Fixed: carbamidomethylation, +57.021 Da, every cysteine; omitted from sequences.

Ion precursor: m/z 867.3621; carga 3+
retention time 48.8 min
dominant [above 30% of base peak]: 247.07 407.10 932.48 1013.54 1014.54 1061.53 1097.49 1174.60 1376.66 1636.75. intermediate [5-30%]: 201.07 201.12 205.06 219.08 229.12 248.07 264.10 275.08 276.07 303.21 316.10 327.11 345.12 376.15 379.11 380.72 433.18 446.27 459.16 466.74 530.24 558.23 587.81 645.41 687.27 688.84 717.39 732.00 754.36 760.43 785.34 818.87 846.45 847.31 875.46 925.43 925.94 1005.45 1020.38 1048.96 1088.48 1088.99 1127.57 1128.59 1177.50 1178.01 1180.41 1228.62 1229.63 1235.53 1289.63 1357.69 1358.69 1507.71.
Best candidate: MDCPSCNVEMSDLEGDDQTLRK
P(correct): 99%
Theoretical neutral mass: 2599.0659 Da
Intensity explained: 68%
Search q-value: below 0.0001
Protein: Transcription factor zinc-finger domain-containing protein (MXAN_4910, Q1D2Q6)
Location: 1-22
Neutral mass: 2599.064 Da
Order not fixed by the main ion series: M1-D2, N7-V8, Q18-L20, R21-K22
Identified fragments: 303.21 -> y(2)+, 645.41 -> y(5)+, 760.43 -> y(6)+, 380.72 -> y(6)++, 875.46 -> y(7)+, 932.48 -> y(8)+, 466.74 -> y(8)++, 1061.53 -> y(9)+, 1174.60 -> y(10)+, 587.81 -> y(10)++, 1289.63 -> y(11)+, 1376.66 -> y(12)+, 688.84 -> y(12)++, 1507.71 -> y(13)+, 754.36 -> y(13)++, 1636.75 -> y(14)+, 818.87 -> y(14)++, 925.43 -> y(16)++, 1005.45 -> y(17)++, 1048.96 -> y(18)++, 1097.49 -> y(19)++, 732.00 -> y(19)+++, 1177.50 -> y(20)++, 785.34 -> y(20)+++, 247.07 -> b(2)+, 407.10 -> b(3)+, 1088.48 -> y(19)-H2O++, 1088.99 -> y(19)-NH3++, 219.08 -> a(2)+, 379.11 -> a(3)+, 248.07 -> int. SC, 275.08 -> int. CN, 276.07 -> int. DC, 327.11 -> int. CPS-H2O, 345.12 -> int. CPS, 459.16 -> int. PSCN, 558.23 -> int. PSCNV, 687.27 -> int. PSCNVE
Apparently also in the isolation window: DIM(ox)GATNPAQAAEGTIR (2+, m/z 866.42): 229.12 -> b(2)+, 376.15 -> b(3)+, 446.27 -> y(4)+, 717.39 -> y(7)+, 1013.54 -> y(10)+, 1127.57 -> y(11)+, 1228.62 -> y(12)+

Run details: Source organism: Myxococcus xanthus DK 1622. Sample details: strain: DK1622 derivative. Protease for the digest: trypsin. Acquisition was done on Q Exactive.